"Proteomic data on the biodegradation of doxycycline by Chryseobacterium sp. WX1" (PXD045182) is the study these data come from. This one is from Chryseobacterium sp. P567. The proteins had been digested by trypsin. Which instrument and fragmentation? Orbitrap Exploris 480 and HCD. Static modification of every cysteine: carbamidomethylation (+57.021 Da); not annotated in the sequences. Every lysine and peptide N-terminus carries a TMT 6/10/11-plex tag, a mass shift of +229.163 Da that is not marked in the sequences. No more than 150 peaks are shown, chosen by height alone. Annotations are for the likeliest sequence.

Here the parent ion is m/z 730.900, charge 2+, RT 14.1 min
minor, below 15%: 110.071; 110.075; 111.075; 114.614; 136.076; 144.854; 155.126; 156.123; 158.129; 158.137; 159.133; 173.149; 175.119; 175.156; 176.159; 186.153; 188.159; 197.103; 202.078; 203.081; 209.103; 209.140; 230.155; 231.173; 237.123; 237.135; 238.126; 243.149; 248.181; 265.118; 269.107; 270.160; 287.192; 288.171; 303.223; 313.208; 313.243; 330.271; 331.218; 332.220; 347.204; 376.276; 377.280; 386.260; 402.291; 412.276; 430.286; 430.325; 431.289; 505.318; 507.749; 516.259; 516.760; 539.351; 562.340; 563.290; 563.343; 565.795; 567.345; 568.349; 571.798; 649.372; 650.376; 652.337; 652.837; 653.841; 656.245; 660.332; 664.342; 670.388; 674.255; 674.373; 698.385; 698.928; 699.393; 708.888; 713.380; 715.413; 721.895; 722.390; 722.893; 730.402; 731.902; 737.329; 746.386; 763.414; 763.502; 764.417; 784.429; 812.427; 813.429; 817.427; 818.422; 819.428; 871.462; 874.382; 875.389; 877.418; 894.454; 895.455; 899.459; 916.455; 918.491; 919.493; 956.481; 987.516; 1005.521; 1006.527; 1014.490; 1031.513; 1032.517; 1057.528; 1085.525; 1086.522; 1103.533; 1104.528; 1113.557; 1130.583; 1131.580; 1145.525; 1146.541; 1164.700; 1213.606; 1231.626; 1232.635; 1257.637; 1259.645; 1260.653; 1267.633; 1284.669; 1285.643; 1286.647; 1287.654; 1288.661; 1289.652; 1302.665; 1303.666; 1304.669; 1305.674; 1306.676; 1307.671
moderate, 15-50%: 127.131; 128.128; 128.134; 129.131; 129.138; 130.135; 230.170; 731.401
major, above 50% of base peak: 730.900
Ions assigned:
- 376.276: y1 +K
- 505.318: y2 +E
- 562.340: y3 +G
- 649.372: y4 +S
- 763.414: y5 +N
- 894.454: y6 +M
- 1031.513: y7 +H
- 516.259: y7++
- 1130.583: y8 +V
- 565.795: y8++
- 331.218: b1 +T
- 430.286: b2 +V
- 567.345: b3 +H
- 698.385: b4 +M
- 812.427: b5 +N
- 899.459: b6 +S
- 956.481: b7 +G
- 1085.525: b8 +E
- 746.386: y5-NH3
- 1014.490: y7-NH3
- 507.749: y7-NH3++
- 1113.557: y8-NH3
- 412.276: b2-H2O
- 303.223: a1
- 402.291: a2
- 539.351: a3
- 670.388: a4
- 784.429: a5
- 871.462: a6
- 1057.528: a8
- 721.895: precursor-H2O++
- 722.390: precursor-NH3++
- 730.900: precursor++
- 209.140: int. VH-CO
- 237.135: int. VH
- 269.107: int. HM
- 110.071: imm. H
- 230.170: tag ion
- 127.131: reporter
- 128.128: reporter
- 128.134: reporter
- 129.131: reporter
- 129.138: reporter
- 130.135: reporter
- 111.075: imm. H 13C
- 231.173: tag ion 13C
- 332.220: b1 13C
- 377.280: y1 13C
- 431.289: b2 13C
- 516.760: y7++ 13C
- 563.343: y3 13C
- 568.349: b3 13C
- 650.376: y4 13C
- 699.393: b4 13C
- 722.893: precursor-NH3++ 13C
- 731.401: precursor++ 13C
- 731.902: precursor++ 13C2
- 764.417: y5 13C
- 813.429: b5 13C
- 895.455: y6 13C
- 1032.517: y7 13C
- 1086.522: b8 13C
- 1131.580: y8 13C
Possible identities:
* TVHMNSGEK: 0.99
PTMs: only the fixed ones; Molecular formula: C56[13C]8H107N15[15N]2O19S; Explained intensity: 77%; Precursor neutral mass: 1459.785 Da; Order not fixed by the main ion series: none